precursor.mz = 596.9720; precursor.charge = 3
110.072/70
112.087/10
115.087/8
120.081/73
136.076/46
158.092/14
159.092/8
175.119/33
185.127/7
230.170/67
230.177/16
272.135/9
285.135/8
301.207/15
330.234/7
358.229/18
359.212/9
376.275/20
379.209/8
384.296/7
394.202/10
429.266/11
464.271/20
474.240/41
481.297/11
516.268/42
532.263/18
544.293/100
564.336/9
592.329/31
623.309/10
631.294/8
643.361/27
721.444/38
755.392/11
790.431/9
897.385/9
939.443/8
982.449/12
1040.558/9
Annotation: 544.293 [b3] | 120.081 [immonium F] | 110.072 [immonium H] | 230.170 [intact tag] | 516.268 [y4] | 175.119 [y1] | 643.361 [b4] | 358.229 [b1] | 158.092 [y1-NH3] | 982.449 [y8-NH3] | 429.266 [b2] | 394.202 [y6++] | 623.309 [y10++] | 112.087 [immonium R-NH3] | 272.135 [int DR] | 790.431 [b5] | 285.135 [int HF] | 631.294 [y5] | 379.209 [y3] | 330.234 [a1]
Best candidate: [TMT6plex]-QADVFPDRDHFGR, high, 99%
Mods: a TMT 6/10/11-plex tag on the N-terminus
Formula: C76[13C]4H118N23[15N]O23
Precursor mass error: +2.0 ppm
Explained intensity: 62%
Bonds covered: 10 of 12
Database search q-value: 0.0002
Species: Homo sapiens
Measured neutral mass: 1787.894 Da
Order taken from the database: P6-D7, F11-G12

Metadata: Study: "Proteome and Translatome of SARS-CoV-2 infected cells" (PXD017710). The sample was prepared from Homo sapiens. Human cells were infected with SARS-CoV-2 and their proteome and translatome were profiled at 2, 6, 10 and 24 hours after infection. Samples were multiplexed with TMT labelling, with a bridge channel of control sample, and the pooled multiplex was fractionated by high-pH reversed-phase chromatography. Conditions of this sample: run type: fraction series; material: cells; fraction: 3. The protease here was trypsin. For these measurements the instrument was Q Exactive HF and fragmentation was done by HCD.